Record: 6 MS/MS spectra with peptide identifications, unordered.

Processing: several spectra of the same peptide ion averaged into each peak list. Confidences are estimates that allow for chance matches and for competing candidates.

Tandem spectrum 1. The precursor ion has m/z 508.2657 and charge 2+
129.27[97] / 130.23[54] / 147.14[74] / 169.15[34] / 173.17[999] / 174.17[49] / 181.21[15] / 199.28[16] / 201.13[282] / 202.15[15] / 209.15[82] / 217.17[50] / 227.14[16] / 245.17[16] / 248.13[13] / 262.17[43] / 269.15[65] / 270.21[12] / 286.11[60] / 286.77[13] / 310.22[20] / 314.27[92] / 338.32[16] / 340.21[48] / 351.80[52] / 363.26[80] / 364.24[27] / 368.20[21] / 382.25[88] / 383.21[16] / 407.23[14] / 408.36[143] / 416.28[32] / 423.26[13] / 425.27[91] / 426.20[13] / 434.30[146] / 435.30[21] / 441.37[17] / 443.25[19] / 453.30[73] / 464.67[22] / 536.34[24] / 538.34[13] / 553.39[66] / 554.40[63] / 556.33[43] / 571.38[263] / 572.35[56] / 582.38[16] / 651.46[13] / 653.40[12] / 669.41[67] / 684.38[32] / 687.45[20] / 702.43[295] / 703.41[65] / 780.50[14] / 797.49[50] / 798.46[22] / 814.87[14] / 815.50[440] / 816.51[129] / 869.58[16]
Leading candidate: SILMHATDK, 0.99
Modifications: none
Theoretical neutral mass: 1014.5168 Da
Intensity explained: 73%
Fragment ions: y1 +K at 147.14, y2 +D at 262.17, y3 +T at 363.26, y4 +A at 434.30, y5 +H at 571.38, y6 +M at 702.43, y6²⁺ at 351.80, y7 +L at 815.50, y7²⁺ at 408.36, b2 +SI at 201.13, b3 +L at 314.27, b5 +MH at 582.38, y1-H2O at 129.27, y4-H2O at 416.28, y5-H2O at 553.39, y6-H2O at 684.38, y7-H2O at 797.49, a2 at 173.17, y3 13C at 364.24, y4 13C at 435.30, y5 13C at 572.35, y6 13C at 703.41, y7 13C at 816.51

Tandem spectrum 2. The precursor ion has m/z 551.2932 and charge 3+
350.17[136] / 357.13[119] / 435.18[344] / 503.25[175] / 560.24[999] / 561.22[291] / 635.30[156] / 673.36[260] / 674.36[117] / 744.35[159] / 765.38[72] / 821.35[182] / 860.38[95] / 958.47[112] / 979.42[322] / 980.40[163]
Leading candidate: SQLVHEVDALGGEIGK, 0.90
Modifications: none
Theoretical neutral mass: 1650.8577 Da
Intensity explained: 72%
Fragment ions: y5 at 503.25, y6 +G at 560.24, y7 +L at 673.36, y8 +A at 744.35, y10 +VD at 958.47, b9 at 979.42, a7 at 765.38, y6 13C at 561.22, y7 13C at 674.36, b9 13C at 980.40

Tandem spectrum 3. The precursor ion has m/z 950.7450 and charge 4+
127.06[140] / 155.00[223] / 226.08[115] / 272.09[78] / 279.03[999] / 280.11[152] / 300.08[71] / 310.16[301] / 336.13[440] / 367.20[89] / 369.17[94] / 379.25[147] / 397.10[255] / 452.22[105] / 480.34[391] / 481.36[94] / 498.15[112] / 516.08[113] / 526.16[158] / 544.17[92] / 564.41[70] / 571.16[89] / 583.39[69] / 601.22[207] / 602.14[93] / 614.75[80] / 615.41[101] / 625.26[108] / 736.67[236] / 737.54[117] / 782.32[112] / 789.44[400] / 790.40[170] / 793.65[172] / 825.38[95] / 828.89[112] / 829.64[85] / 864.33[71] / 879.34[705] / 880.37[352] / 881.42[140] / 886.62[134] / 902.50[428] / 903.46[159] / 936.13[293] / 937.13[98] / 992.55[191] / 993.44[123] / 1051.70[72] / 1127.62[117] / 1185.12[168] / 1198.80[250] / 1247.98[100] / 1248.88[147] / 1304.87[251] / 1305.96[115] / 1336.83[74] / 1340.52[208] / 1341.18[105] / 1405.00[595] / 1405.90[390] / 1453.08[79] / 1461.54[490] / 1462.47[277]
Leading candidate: RPLLPPDLPQTDEIADVIGAFHVLAELPPDSFGPY, 0.99
Modifications: none
Theoretical neutral mass: 3798.9509 Da
Intensity explained: 59%
Protein's organism: Zea mays
Fragment ions: y2 +PY at 279.03, y3 +G at 336.13, y7 at 782.32, y8 +P at 879.34, b3 +RPL at 367.20, b4 +L at 480.34, b7 +PPD at 789.44, b8 +L at 902.50, b10 +PQ at 1127.62, b10²⁺ at 564.41, b11²⁺ +T at 614.75, b15²⁺ at 828.89, b16²⁺ +D at 886.62, b17²⁺ +V at 936.13, b22²⁺ at 1198.80, b23²⁺ +V at 1247.98, b24²⁺ +L at 1304.87, b25²⁺ +A at 1340.52, b26²⁺ +E at 1405.00, b27²⁺ +L at 1461.54, a2 at 226.08, b8²⁺ or a4 at 452.22, b18²⁺ or y9 at 992.55, b4 13C at 481.36, b7 13C at 790.40, y8 13C at 880.37, b8 13C at 903.46

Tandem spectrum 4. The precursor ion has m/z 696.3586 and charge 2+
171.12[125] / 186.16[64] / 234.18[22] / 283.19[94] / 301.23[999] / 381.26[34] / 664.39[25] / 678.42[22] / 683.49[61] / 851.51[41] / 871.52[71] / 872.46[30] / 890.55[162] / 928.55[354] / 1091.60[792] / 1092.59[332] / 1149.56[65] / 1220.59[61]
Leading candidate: RGDIVGIC(cam)GYPGK, 0.90
Modifications: carbamidomethylation on C8
Theoretical neutral mass: 1390.7027 Da
Intensity explained: 83%
Fragment ions: y8 at 851.51, b8 at 871.52, b9 +G at 928.55, b10 +Y at 1091.60, y3-H2O at 283.19, y6-NH3 at 664.39, a7 at 683.49, y3 or a3 at 301.23, b8 13C at 872.46, b10 13C at 1092.59

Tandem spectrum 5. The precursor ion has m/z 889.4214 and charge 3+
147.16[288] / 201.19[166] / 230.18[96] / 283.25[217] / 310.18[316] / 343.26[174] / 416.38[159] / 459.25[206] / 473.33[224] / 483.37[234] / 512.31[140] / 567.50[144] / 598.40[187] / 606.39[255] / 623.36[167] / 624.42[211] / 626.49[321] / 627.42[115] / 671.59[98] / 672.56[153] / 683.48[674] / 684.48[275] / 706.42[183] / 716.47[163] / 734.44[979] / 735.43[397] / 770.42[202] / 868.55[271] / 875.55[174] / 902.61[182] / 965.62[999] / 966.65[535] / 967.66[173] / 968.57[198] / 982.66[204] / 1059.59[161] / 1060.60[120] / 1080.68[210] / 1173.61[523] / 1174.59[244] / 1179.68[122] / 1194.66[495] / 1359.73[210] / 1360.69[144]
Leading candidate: TGYHFQPPMNWINDPNAPLYYK, 0.99
Modifications: none
Theoretical neutral mass: 2665.2424 Da
Intensity explained: 72%
Protein's organism: Zea mays
Fragment ions: y1 +K at 147.16, y2 +Y at 310.18, y3 +Y at 473.33, y5 +PL at 683.48, y7 +NA at 868.55, y8 +P at 965.62, y8²⁺ at 483.37, y9 +D at 1080.68, y10 +N at 1194.66, b4 at 459.25, b4²⁺ at 230.18, b5 +F at 606.39, b6 +Q at 734.44, b7²⁺ +P at 416.38, b9 +PM at 1059.59, b10 +N at 1173.61, b11 +W at 1359.73, b6-H2O at 716.47, b11-H2O²⁺ at 671.59, a6 at 706.42, y5 13C at 684.48, b6 13C at 735.43, y8 13C at 966.65, b9 13C at 1060.60, b10 13C at 1174.59, b11 13C at 1360.69

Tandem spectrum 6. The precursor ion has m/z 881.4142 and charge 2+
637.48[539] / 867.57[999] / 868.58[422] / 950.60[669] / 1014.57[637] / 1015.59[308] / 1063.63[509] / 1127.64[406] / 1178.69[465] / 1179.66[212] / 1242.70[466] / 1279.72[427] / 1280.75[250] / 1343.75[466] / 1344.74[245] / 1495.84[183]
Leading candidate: TTSETDLM(ox)TEYVVTR, 0.90
Modifications: oxidation on M8
Theoretical neutral mass: 1760.8138 Da
Intensity explained: 62%
Fragment ions: y5 at 637.48, y7 +TE at 867.57, y8 +M(ox) at 1014.57, y9 +L at 1127.64, y10 +D at 1242.70, y11 +T at 1343.75, y7 13C at 868.58, y8 13C at 1015.59, y11 13C at 1344.74

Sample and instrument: The analysed material came from Zea mays. Fragmentation mode: HCD. Fragment tolerance: 0.5 m/z.